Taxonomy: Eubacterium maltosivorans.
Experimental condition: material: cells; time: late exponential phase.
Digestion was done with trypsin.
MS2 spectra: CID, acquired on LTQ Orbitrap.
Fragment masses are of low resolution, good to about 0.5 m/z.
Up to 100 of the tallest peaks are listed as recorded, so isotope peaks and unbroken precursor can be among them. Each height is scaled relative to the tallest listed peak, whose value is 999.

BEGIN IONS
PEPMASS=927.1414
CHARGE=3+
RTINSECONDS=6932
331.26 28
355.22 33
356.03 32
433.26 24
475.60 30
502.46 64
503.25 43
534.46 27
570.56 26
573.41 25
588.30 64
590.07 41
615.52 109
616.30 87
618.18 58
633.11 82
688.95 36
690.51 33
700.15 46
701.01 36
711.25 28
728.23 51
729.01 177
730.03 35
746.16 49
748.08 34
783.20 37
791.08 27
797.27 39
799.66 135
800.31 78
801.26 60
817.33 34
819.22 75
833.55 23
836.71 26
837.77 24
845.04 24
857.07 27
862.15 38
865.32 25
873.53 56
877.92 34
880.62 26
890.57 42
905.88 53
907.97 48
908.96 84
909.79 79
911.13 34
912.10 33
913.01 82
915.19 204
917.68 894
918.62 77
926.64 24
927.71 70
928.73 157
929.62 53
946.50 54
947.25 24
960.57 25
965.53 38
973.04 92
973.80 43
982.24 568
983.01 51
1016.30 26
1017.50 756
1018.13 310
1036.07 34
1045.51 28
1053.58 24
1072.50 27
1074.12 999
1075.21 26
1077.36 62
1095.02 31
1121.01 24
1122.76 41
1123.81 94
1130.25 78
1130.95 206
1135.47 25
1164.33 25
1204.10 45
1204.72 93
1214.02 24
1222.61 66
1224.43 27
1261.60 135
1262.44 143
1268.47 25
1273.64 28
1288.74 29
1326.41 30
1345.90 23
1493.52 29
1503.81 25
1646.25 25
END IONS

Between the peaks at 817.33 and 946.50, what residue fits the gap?
The gap is 129.17, which matches glutamate (E), residue mass 129.04.

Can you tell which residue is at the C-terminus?
Lysine, symbol K.

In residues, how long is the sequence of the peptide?
Residues: 25.

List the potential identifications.
QEDFILAEPVGSC[Propionamide]TDLVSTIMKPSK - near certain, 99%

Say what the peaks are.
331.26 y3+; 633.11 b5+; 791.08 y14++; 817.33 b7+; 873.53 y8-H2O+; 908.96 y17-NH3++ or y17-H2O++; 917.68 y17++; 946.50 b8+; 973.04 y18-H2O++; 982.24 y18++; 1017.50 y19++; 1074.12 y20++; 1130.95 y21++; 1204.10 y22++; 1261.60 y23++; 1273.64 b23++; 1326.41 y24++

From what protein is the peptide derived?
Cobalamin synthesis protein P47K (CPZ25_018440, A0A4P9CC71), residues 81 to 105.

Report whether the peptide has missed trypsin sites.
Missed cleavages: none.

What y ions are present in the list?
y3, y14, y17, y18, y19, y20, y21, y22, y23 and y24.